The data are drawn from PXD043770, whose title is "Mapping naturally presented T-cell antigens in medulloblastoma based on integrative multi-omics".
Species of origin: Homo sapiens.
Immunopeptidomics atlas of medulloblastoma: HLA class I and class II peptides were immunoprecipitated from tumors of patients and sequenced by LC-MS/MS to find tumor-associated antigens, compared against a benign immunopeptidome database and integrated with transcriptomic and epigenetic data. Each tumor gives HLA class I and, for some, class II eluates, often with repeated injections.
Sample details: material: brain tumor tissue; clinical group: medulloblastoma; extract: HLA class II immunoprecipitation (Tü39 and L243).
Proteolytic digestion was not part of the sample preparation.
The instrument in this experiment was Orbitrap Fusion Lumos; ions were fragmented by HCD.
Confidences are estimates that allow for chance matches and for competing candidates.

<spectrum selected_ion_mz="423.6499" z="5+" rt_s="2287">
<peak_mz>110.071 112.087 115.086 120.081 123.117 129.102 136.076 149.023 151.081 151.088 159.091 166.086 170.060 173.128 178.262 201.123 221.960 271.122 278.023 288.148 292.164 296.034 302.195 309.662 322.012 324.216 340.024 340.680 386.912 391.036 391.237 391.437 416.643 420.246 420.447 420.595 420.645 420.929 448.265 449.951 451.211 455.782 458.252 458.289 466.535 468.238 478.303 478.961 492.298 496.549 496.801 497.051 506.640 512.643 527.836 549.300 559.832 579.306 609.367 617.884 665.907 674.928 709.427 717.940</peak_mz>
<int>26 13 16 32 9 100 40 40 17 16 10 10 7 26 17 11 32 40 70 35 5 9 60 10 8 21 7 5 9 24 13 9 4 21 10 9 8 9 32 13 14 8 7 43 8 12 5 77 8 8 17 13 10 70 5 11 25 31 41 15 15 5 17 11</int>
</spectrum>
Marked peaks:
y_9^2: 617.884
y_10^3: 449.951
y_11^2: 717.940
y_11^3: 478.961
y_12^3: 512.643
b_2: 288.148
b_3: 451.211
b_4: 579.306
b_5^2: 340.680
y_8-NH3^2: 559.832
y_9-NH3^2: 609.367
y_10-NH3^2: 665.907
y_11-NH3^2: 709.427
b_2-NH3: 271.122
p-NH3^5: 420.246
internal RYK: 448.265
imm. R-NH3: 112.087
imm. Y: 136.076
p-NH3^5+i: 420.447
p-NH3^5+2i: 420.645
Top candidate: MRYKTSLVMRKRLRLY [fairly high]
Mods: none; Intensity explained: 40%; Backbone bonds with an ion: 6 of 15; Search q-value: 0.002; Organism: Homo sapiens